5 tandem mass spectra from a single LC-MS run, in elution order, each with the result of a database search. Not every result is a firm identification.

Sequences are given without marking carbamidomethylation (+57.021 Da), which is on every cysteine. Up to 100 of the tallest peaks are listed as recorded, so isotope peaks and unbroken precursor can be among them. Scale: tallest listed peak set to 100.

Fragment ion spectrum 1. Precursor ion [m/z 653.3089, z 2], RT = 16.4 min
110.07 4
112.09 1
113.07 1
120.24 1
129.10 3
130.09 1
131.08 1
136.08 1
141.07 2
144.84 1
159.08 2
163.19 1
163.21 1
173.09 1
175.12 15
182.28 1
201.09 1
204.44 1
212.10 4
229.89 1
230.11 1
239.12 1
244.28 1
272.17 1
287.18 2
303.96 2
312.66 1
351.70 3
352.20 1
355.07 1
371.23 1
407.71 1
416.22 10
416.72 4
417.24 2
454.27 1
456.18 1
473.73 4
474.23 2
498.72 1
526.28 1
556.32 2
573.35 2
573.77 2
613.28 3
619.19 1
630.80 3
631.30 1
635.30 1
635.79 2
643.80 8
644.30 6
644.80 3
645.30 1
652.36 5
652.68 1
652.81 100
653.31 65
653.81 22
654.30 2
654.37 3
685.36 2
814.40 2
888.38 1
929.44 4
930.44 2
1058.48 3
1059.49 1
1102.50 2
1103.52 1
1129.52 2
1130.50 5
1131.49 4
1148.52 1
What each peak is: 175.12 [y1] | 417.24 [y3] | 573.35 [y4] | 351.70 [y5++] | 416.22 [y6++] | 473.73 [y7++] | 573.77 [y9++] | 159.08 [b2] | 230.11 [b3] | 888.38 [b8] | 1130.50 [b10] | 556.32 [y4-NH3] | 685.36 [y5-NH3] | 814.40 [y6-NH3] | 929.44 [y7-NH3] | 1058.48 [y8-NH3] | 1129.52 [y9-NH3] | 141.07 [b2-H2O] | 212.10 [b3-H2O] | 456.18 [b5-H2O] | 131.08 [a2] | 1102.50 [a10] | 643.80 [parent-H2O++] | 652.81 [parent++] | 173.09 [TA internal] | 201.09 [AE internal] | 112.09 [imm. R-NH3] | 352.20 [y5++ isotope] | 416.72 [y6++ isotope] | 474.23 [y7++ isotope] | 644.30 [parent-H2O++ isotope] | 644.80 [parent-H2O++ 2nd isotope] | 645.30 [parent-H2O++ 3rd isotope] | 653.31 [parent++ isotope] | 653.81 [parent++ 2nd isotope] | 1059.49 [y8-NH3 isotope]
Peptide matches:
- GTAEDEERLER with an M+1 precursor | very strong, 99%
Mods: none; Calculated monoisotopic mass: 1303.6004 Da

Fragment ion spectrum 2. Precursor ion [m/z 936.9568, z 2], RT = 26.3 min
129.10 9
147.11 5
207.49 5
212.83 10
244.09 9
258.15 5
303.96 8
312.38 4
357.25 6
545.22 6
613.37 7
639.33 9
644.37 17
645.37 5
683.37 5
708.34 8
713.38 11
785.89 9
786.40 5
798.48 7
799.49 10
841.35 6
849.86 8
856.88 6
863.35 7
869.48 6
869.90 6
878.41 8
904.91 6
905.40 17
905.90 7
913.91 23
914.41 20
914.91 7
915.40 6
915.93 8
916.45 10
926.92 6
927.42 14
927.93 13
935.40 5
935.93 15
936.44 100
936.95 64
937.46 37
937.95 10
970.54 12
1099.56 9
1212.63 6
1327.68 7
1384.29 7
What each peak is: 147.11 [y1] | 713.38 [y7] | 869.48 [y8] | 970.54 [y9] | 1099.56 [y10] | 1212.63 [y11] | 1327.68 [y12] | 785.89 [y14++] | 545.22 [b5] | 129.10 [y1-H2O] | 258.15 [y2-H2O] | 878.41 [y16-NH3++] | 786.40 [y14++ isotope]
Peptide matches:
- VSDNEDLETRPGPSVEK with an M+1 precursor | strong, 90%
Mods: none; Calculated monoisotopic mass: 1870.8908 Da

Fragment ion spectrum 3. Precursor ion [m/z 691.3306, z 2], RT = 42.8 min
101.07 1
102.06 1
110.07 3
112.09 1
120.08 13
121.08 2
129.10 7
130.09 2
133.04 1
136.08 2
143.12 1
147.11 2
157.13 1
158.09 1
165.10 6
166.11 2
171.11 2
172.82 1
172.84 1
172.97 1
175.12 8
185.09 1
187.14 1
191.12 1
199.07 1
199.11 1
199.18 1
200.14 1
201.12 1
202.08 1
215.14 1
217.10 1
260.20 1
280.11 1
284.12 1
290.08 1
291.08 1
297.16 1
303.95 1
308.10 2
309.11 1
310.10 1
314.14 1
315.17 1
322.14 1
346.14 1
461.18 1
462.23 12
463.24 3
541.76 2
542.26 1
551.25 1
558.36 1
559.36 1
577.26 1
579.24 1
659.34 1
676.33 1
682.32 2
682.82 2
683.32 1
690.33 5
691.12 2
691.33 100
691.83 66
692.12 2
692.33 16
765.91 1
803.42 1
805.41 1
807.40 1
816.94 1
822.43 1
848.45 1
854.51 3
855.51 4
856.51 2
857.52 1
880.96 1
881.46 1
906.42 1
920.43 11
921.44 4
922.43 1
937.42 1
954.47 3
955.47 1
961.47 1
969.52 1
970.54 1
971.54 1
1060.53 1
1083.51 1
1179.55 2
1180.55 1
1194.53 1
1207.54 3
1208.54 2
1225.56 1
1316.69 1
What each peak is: 175.12 [y1] | 462.23 [y4] | 577.26 [y5] | 803.42 [y7] | 1060.53 [y9] | 171.11 [b2] | 322.14 [b3] | 579.24 [b5] | 805.41 [b7] | 920.43 [b8] | 1207.54 [b11] | 158.09 [y1-NH3] | 1194.53 [y10-NH3] | 143.12 [a2] | 551.25 [a5] | 1179.55 [a11] | 682.32 [parent-H2O++] | 691.33 [parent++] | 101.07 [imm. Q] | 102.06 [imm. E] | 112.09 [imm. R-NH3] | 463.24 [y4 isotope] | 682.82 [parent-H2O++ isotope] | 683.32 [parent-H2O++ 2nd isotope] | 691.83 [parent++ isotope] | 692.33 [parent++ 2nd isotope] | 921.44 [b8 isotope] | 922.43 [b8 2nd isotope] | 1180.55 [a11 isotope] | 1208.54 [b11 isotope]
Peptide matches:
- VAEQELLDASER, carrying a sodium ion in place of a proton (+21.982 Da) at an undetermined site | strong, 90%

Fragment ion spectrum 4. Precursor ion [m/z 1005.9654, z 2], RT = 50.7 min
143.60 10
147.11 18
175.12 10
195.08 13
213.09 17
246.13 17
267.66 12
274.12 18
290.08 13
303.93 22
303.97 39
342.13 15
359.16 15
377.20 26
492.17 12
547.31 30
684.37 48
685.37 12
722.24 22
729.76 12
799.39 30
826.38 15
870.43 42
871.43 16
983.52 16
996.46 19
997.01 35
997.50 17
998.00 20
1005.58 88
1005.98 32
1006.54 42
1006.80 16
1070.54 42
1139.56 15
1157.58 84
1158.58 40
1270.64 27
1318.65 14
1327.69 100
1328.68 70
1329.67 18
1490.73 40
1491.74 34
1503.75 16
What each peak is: 147.11 [y1] | 377.20 [y3] | 547.31 [y5] | 684.37 [y6] | 799.39 [y7] | 870.43 [y8] | 983.52 [y9] | 1070.54 [y10] | 1157.58 [y11] | 1270.64 [y12] | 1327.69 [y13] | 1490.73 [y14] | 1139.56 [y11-H2O] | 213.09 [b2-H2O] | 342.13 [b3-H2O] | 722.24 [b6-H2O] | 996.46 [parent-H2O++] | 290.08 [EC internal] | 685.37 [y6 isotope] | 871.43 [y8 isotope] | 1158.58 [y11 isotope] | 1328.68 [y13 isotope] | 1491.74 [y14 isotope]
Peptide matches:
- ETECYGLSSLADHGITEK with an M+1 precursor | very strong, 99%
Mods: only the fixed ones; Calculated monoisotopic mass: 2008.9048 Da

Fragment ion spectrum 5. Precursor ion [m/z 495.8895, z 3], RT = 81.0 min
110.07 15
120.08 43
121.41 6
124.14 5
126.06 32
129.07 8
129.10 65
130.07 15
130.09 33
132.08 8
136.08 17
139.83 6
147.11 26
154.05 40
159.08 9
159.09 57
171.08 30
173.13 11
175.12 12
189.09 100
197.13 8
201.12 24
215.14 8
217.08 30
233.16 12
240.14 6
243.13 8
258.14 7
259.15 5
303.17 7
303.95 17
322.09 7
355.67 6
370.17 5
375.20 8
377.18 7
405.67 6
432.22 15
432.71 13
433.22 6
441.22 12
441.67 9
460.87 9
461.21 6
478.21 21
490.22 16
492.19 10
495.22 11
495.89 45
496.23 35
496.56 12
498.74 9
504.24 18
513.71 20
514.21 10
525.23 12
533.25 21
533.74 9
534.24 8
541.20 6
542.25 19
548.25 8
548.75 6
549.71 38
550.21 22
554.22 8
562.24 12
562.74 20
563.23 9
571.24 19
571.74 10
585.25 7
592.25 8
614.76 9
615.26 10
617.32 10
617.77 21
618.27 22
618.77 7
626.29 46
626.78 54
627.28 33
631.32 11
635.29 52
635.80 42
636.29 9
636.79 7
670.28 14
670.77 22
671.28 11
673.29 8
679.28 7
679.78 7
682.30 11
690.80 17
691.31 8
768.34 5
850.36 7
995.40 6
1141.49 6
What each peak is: 147.11 [y1] | 617.32 [y5] | 498.74 [y8++] | 542.25 [y9++] | 635.29 [y10++] | 217.08 [b2] | 129.10 [y1-H2O] | 130.09 [y1-NH3] | 258.14 [y2-NH3] | 533.25 [y9-H2O++] | 533.74 [y9-NH3++] | 626.29 [y10-H2O++] | 626.78 [y10-NH3++] | 690.80 [y11-H2O++] | 189.09 [a2] | 490.22 [parent-NH3+++] | 495.89 [parent+++] | 159.09 [imm. W] | 496.23 [parent+++ isotope] | 534.24 [y9-NH3++ isotope] | 635.80 [y10++ isotope] | 691.31 [y11-H2O++ isotope]
Peptide matches:
- SEWSDLLNDLQK with a calcium ion in place of two protons (+37.947 Da) (unlocalised) | weak, 40%

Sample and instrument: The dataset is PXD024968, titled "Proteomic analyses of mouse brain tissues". The sample was sourced from Mus musculus. Digest: trypsin. The instrument in this experiment was Q Exactive HF; ions were fragmented by HCD.